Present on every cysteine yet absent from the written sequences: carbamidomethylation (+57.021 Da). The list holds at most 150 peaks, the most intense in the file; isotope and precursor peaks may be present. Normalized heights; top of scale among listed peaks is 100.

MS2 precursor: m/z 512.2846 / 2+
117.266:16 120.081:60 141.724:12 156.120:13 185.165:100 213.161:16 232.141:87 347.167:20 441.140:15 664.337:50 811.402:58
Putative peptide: LVFGFLN(deam)GR
Est. probability: 99%
Theoretical neutral mass: 1022.5549 Da
Precursor mass error: -0.3 ppm
Cleavages seen: 4 of 8
From protein: Purine nucleoside phosphorylase (PNP, P00491)
Residues: 68-76
Organism: Homo sapiens
Observed mass: 1022.555 Da
Matched peaks:
120.081  immonium F
185.165  a2
213.161  b2
232.141  y2
347.167  y3
664.337  y6
811.402  y7

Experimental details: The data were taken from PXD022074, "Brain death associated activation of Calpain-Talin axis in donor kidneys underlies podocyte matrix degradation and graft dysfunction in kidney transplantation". The specimen is from Homo sapiens. Conditions of this sample: run type: fraction series; material: kidney cortex biopsy, pooled; fraction: gel slice 16. Digestion was done with trypsin. The data come from Q Exactive HF.